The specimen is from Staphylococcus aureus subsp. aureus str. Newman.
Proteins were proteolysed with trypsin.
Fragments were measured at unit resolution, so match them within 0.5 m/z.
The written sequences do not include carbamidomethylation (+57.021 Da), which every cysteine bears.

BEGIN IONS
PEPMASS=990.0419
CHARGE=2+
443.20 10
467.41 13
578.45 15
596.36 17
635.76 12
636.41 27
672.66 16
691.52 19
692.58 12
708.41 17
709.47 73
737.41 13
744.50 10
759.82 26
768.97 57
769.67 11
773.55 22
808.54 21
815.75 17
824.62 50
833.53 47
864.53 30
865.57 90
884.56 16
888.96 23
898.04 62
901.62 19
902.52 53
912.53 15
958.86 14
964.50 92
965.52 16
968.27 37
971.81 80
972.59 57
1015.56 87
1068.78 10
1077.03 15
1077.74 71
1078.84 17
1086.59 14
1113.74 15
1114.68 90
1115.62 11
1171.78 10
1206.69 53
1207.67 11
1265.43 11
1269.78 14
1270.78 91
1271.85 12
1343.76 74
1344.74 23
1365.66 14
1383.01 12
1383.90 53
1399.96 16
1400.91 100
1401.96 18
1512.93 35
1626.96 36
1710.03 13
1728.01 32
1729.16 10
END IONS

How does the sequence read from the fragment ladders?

Converting the precursor at m/z 990.0419 (2+) to neutral mass gives 1978.069 Da.

y ions in order from the C-terminus, measured from water plus a proton (19.018):
y 467.41: +448.39 = a gap that this step does not resolve
y 596.36: +128.95 = E
y 709.47: +113.11 = L/I
y 808.54: +99.07 = V
y 865.57: +57.03 = G
y 964.50: +98.93 = V
y 1077.74: +113.24 = L/I
y 1206.69: +128.95 = E
y 1343.76: +137.07 = H
y 1400.91: +57.15 = G
Going from the last y ion to the whole peptide (MH+): 578.17 = a gap that this step does not resolve

The b-ion series, read from the N-terminus, with a start of 1.007 (one proton):
b 443.20: +442.19 = a gap that this step does not resolve
b 636.41: +193.21 = a gap that this step does not resolve
b 773.55: +137.14 = H
b 902.52: +128.97 = E
b 1015.56: +113.04 = L/I
b 1114.68: +99.12 = V
b 1171.78: +57.10 = G
b 1270.78: +99.00 = V
b 1383.90: +113.12 = L/I
b 1512.93: +129.03 = E
b 1626.96: +114.03 = N
b 1728.01: +101.05 = T
From the end of the b ladder to the whole peptide (MH+, less water): 233.06 = a gap that this step does not resolve

Given the precursor mass, the b ion at 443.20 and the y ion at 1400.91 break bonds that are 135.97 apart: a gap that this step does not resolve

That gives {442.19}{135.97}GHELVGVLENT{233.06}; these steps do not settle the rest. Any L could be I.

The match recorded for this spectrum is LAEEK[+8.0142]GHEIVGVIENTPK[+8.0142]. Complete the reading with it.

LAEE accounts for the 442.19 gap (calc. 442.206).
K[+8.0142] accounts for the 135.97 gap (calc. 136.109).
PK[+8.0142] accounts for the 233.06 gap (calc. 233.162).
Total: 1978.071 Da calculated, 1978.069 Da from the precursor.

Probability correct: 0.99
What each peak is: y(13) at 1400.91 | y(9) at 964.50 | b(12) at 1270.78 | y(8) at 865.57 | b(10) at 1114.68 | b(9) at 1015.56 | y(12) at 1343.76 | y(6) at 709.47 | y(10) at 1077.74 | y(16)(2+) at 898.04 | y(14)(2+) at 768.97 | y(11) at 1206.69 | b(13) at 1383.90 | b(8) at 902.52 | y(15)(2+) at 833.53 | b(15) at 1626.96 | b(14) at 1512.93 | b(16) at 1728.01 | b(16)(2+) at 864.53 | b(6) at 636.41 | y(12) M+1 at 1344.74 | b(7) at 773.55 | y(7) at 808.54 | y(6)-H2O at 691.52 | y(13) M+1 at 1401.96 | y(5) at 596.36 | y(10) M+1 at 1078.84 | y(9) M+1 at 965.52 | b(8)-H2O at 884.56 | y(12)(2+) at 672.66 | y(5)-H2O at 578.45 | y(4) at 467.41 | b(16)-H2O at 1710.03 | b(12) M+1 at 1271.85 | b(10) M+1 at 1115.62 | y(11) M+1 at 1207.67 | b(16) M+1 at 1729.16 | b(11) at 1171.78 | b(4) at 443.20